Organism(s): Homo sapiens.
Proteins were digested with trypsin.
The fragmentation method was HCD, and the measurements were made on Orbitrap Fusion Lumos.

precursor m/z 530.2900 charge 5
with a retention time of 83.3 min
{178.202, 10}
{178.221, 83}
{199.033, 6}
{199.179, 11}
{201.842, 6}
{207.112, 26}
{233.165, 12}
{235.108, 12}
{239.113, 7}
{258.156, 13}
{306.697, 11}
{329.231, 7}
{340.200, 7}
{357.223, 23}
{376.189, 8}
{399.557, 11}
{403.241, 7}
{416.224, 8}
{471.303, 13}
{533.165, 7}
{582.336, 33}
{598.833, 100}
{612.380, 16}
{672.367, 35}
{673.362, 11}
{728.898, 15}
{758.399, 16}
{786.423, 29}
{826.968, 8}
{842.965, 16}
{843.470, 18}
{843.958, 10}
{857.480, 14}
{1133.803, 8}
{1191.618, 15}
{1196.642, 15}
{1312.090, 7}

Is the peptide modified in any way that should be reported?
Yes. To report: a diglycine remnant of ubiquitin on K14 and carbamidomethylation on C17.

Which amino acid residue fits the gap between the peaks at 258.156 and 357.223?
Measured gap 99.067 versus residue mass 99.068: a match to valine (V).

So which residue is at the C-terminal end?
That is lysine (K).

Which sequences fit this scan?
1. TRVPQFSFLDIFPK[GG]VTC[Carbamidomethyl]RPPK (almost certain)

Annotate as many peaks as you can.
internal FS-CO at 207.112, internal FS at 235.108, b2 at 258.156, a3 at 329.231, b3-NH3 at 340.200, b3 at 357.223, internal FLD at 376.189, y9+++ at 399.557, b5 at 582.336, y9++ at 598.833, y10++ at 672.367, y6 at 758.399, y12++ at 786.423, y13++ at 842.965, y13++ iso1 at 843.470, b10 at 1191.618